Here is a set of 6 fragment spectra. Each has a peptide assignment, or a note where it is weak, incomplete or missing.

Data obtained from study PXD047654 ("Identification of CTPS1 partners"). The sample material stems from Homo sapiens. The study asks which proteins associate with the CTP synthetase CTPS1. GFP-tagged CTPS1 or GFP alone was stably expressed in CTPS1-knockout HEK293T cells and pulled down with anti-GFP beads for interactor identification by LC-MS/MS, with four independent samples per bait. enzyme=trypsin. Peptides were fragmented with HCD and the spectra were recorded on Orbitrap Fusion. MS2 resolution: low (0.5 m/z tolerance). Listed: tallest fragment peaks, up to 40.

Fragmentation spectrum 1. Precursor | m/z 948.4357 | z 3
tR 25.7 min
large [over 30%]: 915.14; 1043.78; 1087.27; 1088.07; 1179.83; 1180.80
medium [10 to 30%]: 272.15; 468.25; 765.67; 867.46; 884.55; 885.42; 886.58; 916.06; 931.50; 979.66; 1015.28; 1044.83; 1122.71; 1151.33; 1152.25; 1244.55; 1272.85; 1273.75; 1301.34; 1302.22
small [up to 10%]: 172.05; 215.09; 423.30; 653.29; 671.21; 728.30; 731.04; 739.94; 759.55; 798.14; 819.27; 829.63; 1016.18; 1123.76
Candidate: GGGAGGEGGASGAEGGGGAGGSEQLLGSGSREPR (prob. 0.90)
Interpreted peaks:
  172.05 b3
  215.09 a4
  272.15 y2
  423.30 y8 2+
  468.25 b7-H2O
  653.29 b10-H2O
  671.21 b10
  765.67 y15 2+
  829.63 y17 2+
  915.14 y20 2+
  979.66 y21 2+
  1015.28 b14 or y22 2+
  1043.78 y23 2+
  1087.27 y24 2+
  1122.71 y25 2+
  1151.33 y26 2+
  1179.83 y27 2+
  1244.55 y28 2+
  1272.85 y29 2+
  1301.34 y30 2+

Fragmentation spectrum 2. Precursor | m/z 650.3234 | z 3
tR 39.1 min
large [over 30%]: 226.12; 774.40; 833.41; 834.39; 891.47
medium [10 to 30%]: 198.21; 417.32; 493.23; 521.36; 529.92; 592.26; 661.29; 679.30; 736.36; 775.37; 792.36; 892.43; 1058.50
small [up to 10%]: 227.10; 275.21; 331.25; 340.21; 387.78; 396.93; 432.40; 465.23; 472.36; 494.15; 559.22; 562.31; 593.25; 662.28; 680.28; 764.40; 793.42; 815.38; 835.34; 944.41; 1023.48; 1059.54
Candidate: HHLPPPGPPGEDYSHRR (prob. 0.98)
Interpreted peaks:
  275.21 b2
  331.25 y2
  340.21 b6 2+
  417.32 b8 2+ or y6 2+
  521.36 y14 3+
  592.26 b16 3+
  661.29 b6-H2O
  662.28 b6-H2O M+1
  679.30 b6
  680.28 b6 M+1
  736.36 b7
  833.41 y6
  834.39 y6 M+1
  944.41 y7-H2O

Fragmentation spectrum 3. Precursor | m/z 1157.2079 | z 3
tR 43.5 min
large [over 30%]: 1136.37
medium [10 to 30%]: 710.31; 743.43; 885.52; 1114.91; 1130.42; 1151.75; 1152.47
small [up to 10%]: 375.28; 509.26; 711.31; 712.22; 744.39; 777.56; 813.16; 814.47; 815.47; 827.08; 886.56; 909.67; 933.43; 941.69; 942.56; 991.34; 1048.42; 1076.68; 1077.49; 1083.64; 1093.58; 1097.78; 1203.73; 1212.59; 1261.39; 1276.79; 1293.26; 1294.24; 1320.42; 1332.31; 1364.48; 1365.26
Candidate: KNHEEEM[Oxidation]NALRGQVGGDVNVEM[Oxidation]DAAPGVDLSR (prob. 0.90)
Interpreted peaks:
  375.28 y3
  509.26 b4
  743.43 y7
  744.39 y7 M+1
  777.56 b13 2+
  814.47 y8
  815.47 y8 M+1
  827.08 b14 2+
  885.52 y9
  886.56 y9 M+1
  909.67 y18 2+
  941.69 b17 2+
  1076.68 y30 3+
  1097.78 b20 2+
  1114.91 y31 3+
  1130.42 y11-NH3
  1212.59 b10
  1276.79 y12
  1293.26 b23 2+
  1364.48 b25 2+

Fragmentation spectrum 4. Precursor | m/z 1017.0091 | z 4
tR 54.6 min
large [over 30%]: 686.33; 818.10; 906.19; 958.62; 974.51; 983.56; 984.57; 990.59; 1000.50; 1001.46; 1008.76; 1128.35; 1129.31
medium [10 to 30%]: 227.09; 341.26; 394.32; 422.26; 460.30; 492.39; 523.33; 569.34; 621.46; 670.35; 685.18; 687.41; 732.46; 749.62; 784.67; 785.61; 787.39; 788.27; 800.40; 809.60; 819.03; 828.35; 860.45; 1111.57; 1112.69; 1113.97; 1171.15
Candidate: SRTNM[Oxidation]SSVKNPESTVPIAPELPPSTSTEQPVTPEPTSR (prob. 0.60)
Interpreted peaks:
  227.09 b2-NH3
  394.32 y7 2+
  460.30 y4
  492.39 y9 2+
  686.33 y6
  687.41 y6 M+1
  787.39 y7
  788.27 y7 M+1
  818.10 b15 2+
  906.19 y17 2+
  958.62 b18 2+
  983.56 y9
  984.57 y9 M+1
  1111.57 y10
  1112.69 y10 M+1
  1128.35 b21 2+

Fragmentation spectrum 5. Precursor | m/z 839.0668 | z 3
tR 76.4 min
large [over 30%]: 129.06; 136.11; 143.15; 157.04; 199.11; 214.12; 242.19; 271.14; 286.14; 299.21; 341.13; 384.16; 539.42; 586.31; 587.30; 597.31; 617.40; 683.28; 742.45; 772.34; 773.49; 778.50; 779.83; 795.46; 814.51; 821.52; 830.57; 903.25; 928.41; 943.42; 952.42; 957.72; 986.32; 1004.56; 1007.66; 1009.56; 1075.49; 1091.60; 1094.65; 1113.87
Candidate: RGGGAAGAGGGGSGAGGGSGGSGGRGTGQLNR (prob. 0.90)
Interpreted peaks:
  129.06 a1
  136.11 b3 2+
  157.04 y1-H2O
  214.12 b2
  271.14 b3
  384.16 y3-H2O
  773.49 y18 2+
  779.83 b23 2+
  1094.65 y28 2+

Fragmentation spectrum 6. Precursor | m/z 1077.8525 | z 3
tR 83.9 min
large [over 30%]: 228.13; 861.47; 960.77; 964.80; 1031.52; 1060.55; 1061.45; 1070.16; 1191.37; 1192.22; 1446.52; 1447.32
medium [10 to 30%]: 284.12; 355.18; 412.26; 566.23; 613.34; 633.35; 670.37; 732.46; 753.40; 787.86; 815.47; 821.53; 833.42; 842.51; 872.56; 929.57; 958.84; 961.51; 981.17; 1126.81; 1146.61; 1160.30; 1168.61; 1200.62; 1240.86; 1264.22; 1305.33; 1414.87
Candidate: LNIPADQVELSM[Oxidation]GMSADFQHAVEVGSTNVR (prob. 0.50); or LNIPADQVELSMGM[Oxidation]SADFQHAVEVGSTNVR (prob. 0.40)
Localization is not certain.
Interpreted peaks, assuming the first:
  228.13 b2
  633.35 y6
  732.46 y7
  815.47 y15 2+
  833.42 b8-H2O
  861.47 y8
  964.80 y27 3+
  1031.52 y10
  1070.16 y20 2+
  1126.81 y21 2+
  1168.61 y11
  1191.37 y22 2+
  1240.86 y23 2+
  1446.52 y27 2+